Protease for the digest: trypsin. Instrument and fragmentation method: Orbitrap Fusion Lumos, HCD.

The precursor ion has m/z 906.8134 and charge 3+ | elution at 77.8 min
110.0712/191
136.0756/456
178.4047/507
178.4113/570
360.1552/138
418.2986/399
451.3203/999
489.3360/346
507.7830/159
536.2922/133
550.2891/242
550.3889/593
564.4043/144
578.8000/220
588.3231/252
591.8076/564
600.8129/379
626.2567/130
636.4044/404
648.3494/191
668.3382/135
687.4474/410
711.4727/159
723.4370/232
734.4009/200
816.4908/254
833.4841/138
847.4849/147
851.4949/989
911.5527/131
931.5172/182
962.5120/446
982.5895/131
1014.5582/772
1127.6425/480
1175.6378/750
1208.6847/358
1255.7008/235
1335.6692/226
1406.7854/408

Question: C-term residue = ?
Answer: Lysine, symbol K.

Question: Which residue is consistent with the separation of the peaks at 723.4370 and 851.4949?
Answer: Subtraction gives 128.0579, which matches the residue mass of glutamine (Q) (128.0586).

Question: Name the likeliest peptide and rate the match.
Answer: (tmtpro)-IAFSQYLQQC(cam)PFDEHVK(tmtpro), high

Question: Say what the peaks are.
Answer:
* 110.0712 = imm. H
* 136.0756 = imm. Y
* 360.1552 = PFD internal
* 418.2986 = b1
* 451.3203 = y1
* 489.3360 = b2
* 550.3889 = y2
* 588.3231 = y7++
* 626.2567 = PFDEH internal
* 636.4044 = b3
* 668.3382 = y8++
* 687.4474 = y3
* 723.4370 = b4
* 816.4908 = y4
* 833.4841 = b5-H2O
* 851.4949 = b5
* 931.5172 = y5
* 1014.5582 = b6
* 1127.6425 = b7
* 1175.6378 = y7
* 1255.7008 = b8
* 1335.6692 = y8

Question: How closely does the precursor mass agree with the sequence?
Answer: The expected m/z is 906.8117, making the error +1.9 ppm.

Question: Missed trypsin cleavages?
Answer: None.

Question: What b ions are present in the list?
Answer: b1, b2, b3, b4, b5, b6, b7 and b8.